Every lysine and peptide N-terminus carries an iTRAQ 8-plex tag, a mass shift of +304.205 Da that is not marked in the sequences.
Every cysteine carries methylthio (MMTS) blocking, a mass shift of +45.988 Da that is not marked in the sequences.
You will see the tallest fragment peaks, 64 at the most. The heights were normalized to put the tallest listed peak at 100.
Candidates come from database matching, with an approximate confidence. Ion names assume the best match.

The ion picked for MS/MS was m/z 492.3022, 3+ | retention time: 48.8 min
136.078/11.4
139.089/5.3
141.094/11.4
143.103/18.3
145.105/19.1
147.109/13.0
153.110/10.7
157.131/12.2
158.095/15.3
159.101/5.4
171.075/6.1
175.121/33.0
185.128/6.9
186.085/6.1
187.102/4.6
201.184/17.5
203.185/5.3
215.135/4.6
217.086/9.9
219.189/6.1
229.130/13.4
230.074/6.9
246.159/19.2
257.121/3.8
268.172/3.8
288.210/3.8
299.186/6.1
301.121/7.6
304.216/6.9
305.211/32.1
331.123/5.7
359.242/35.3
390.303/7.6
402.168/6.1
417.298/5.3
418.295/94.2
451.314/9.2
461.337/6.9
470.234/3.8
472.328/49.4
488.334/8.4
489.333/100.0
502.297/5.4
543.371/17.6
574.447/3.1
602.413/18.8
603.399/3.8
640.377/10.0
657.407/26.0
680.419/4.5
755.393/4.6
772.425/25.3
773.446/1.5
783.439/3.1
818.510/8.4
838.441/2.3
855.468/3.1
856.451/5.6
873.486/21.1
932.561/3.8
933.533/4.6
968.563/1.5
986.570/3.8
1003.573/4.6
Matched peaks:
m/z 175.121: y1
m/z 246.159: y2
m/z 359.242: y3
m/z 472.328: y4
m/z 543.371: y5
m/z 657.407: y6
m/z 772.425: y7
m/z 873.486: y8
m/z 986.570: y9
m/z 418.295: b1
m/z 489.333: b2
m/z 602.413: b3
m/z 1003.573: b7
m/z 158.095: y1-17
m/z 229.130: y2-17
m/z 640.377: y6-17
m/z 755.393: y7-17
m/z 855.468: y8-18
m/z 856.451: y8-17
m/z 968.563: y9-18
m/z 390.303: a1
m/z 461.337: a2
m/z 185.128: internal-AL
Possible sequences:
1) IALTDNALIAR: 99%
Formula: C58[13C]7H115N18[15N]O19
Theoretical neutral mass: 1473.8822 Da
Error: +1.8 ppm
Cleavages seen: 10 of 10
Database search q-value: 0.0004
Protein: Large ribosomal subunit protein uL30 (RPL7, P18124)
Location: 167-177
Taxon: Homo sapiens

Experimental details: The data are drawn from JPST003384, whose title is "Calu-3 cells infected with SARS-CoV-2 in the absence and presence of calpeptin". Sample organism: Homo sapiens. Sample conditions: strain: Calu-3; material: cells. Peptides were generated by digestion with trypsin. Run on TripleTOF 5600.